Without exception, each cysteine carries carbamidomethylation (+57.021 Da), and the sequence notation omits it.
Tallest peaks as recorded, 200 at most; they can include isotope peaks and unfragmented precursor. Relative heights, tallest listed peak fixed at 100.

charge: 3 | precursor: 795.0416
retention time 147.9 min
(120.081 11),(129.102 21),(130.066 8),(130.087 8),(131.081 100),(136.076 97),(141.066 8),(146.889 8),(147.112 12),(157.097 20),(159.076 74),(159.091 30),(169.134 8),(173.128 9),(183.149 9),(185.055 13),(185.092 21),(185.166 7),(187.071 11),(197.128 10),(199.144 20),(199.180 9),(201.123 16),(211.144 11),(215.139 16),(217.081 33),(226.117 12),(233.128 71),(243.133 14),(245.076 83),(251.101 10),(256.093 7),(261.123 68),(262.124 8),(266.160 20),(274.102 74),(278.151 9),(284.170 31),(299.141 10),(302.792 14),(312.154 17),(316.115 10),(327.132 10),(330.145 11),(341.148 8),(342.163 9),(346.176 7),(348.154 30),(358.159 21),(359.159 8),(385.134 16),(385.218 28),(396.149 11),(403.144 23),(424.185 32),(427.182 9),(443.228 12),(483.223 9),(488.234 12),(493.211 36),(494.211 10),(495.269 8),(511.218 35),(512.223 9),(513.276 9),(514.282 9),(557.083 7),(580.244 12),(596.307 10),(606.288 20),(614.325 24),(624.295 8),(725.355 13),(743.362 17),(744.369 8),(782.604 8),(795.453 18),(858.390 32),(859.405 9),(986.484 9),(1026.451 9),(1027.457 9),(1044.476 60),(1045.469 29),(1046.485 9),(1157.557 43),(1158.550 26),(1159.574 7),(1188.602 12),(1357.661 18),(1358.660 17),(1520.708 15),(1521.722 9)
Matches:
* SADELSPYYSIIWDETQTHK - 0.99
Modified residues: none; Formula: C107H155N25O37; Cleavages seen: 14 of 19; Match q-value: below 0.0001; Organism: Proteus mirabilis
Peak assignments:
a2	131.081
imm(Y)	136.076
internal DE	245.076
b3	274.102
b2	159.076
internal PY-CO	233.128
internal PY	261.123
y8	1044.476
y9	1157.557
internal SPYY	511.218
internal DE-CO	217.081
internal PYY	424.185
y7	858.390
y2	284.170
internal SPY	348.154
imm(W)	159.091
y3	385.218
y5	614.325
b4	403.144
internal DEL	358.159
internal SP	185.092
y1-H2O	129.102
internal SP-CO	157.097
y2-H2O	266.160
y11	1357.661
y11 M+1	1358.660
y6	743.362
internal EL-CO	215.139
b4-H2O	385.134
internal LS	201.123
y12	1520.708
internal EL	243.133
y6-H2O	725.355
y1	147.112
internal AD	187.071
internal SPY-H2O	330.145
internal YY	327.132
y5-H2O	596.307
internal YS	251.101
internal ADE	316.115
b9	1026.451
y4	513.276
y12 M+1	1521.722
internal SPYY M+1	512.223
internal LS-CO	173.128
b9 M+1	1027.457
y17-H2O^2+	1046.485
y4-H2O	495.269
internal PY M+1	262.124
y6 M+1	744.369
internal DEL M+1	359.159
b2-H2O	141.066
y1-NH3	130.087
b3-H2O	256.093

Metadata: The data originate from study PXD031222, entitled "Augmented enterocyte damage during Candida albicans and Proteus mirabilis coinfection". The study's record names Candida albicans and Proteus mirabilis HI4320. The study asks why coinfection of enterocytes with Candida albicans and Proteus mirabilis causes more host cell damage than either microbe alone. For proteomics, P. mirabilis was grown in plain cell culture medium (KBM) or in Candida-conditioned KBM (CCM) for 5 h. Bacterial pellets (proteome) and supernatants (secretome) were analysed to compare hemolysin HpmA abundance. The sample: strain: HI4320; medium: KBM cell culture medium; treatment: none (unconditioned medium); time: 5 h. The digestion used trypsin. Instrument = Q Exactive HF.